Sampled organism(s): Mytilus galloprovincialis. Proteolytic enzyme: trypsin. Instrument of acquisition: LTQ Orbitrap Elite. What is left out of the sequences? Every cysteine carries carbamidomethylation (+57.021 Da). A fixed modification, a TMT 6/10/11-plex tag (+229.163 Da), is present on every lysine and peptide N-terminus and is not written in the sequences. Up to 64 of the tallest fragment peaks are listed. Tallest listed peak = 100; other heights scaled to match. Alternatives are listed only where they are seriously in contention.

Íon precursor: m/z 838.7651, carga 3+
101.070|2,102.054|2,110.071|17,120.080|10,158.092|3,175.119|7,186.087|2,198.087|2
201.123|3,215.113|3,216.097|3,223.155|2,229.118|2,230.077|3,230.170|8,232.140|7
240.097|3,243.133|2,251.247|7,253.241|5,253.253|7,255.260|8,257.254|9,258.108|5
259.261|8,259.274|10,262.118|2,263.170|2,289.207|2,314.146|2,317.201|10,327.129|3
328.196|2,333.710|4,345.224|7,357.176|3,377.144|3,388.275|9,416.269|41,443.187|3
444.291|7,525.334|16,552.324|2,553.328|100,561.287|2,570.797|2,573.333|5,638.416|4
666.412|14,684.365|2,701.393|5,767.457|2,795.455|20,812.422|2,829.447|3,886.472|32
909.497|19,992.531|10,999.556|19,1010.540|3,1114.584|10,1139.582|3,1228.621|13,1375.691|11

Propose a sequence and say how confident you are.
SVHIENTEFNDLGQQEVLGR
Estimated confidence: very high, 99%

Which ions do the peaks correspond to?
101.070 -> imm(Q), 102.054 -> imm(E), 110.071 -> imm(H), 120.080 -> imm(F), 158.092 -> y1-17, 175.119 -> y1, 186.087 -> int. GQ, 198.087 -> int. NT-18, 201.123 -> int. DL-28, 215.113 -> y2-17, 216.097 -> int. NT, 229.118 -> int. DL, 230.077 -> int. ND, 230.170 -> tag ion, 232.140 -> y2, 240.097 -> int. QE-18, 243.133 -> int. IE, 258.108 -> int. QE, 262.118 -> int. FN, 289.207 -> a1, 314.146 -> int. GQQ, 317.201 -> b1, 328.196 -> y3-17, 333.710 -> b4(2+), 345.224 -> y3, 357.176 -> int. IEN, 377.144 -> int. FND, 388.275 -> a2, 416.269 -> b2, 443.187 -> int. GQQE, 444.291 -> y4, 525.334 -> a3, 553.328 -> b3, 561.287 -> b8-18(2+), 573.333 -> y5, 638.416 -> a4, 666.412 -> b4, 684.365 -> y6-17, 701.393 -> y6, 767.457 -> a5, 795.455 -> b5, 812.422 -> y7-17, 829.447 -> y7, 886.472 -> y8, 909.497 -> b6, 992.531 -> b7-18, 999.556 -> y9, 1010.540 -> b7, 1114.584 -> y10, 1139.582 -> b8, 1228.621 -> y11, 1375.691 -> y12

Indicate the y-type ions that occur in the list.
y1, y2, y3, y4, y5, y6, y7, y8, y9, y10, y11 and y12.

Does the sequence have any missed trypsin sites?
No site was missed.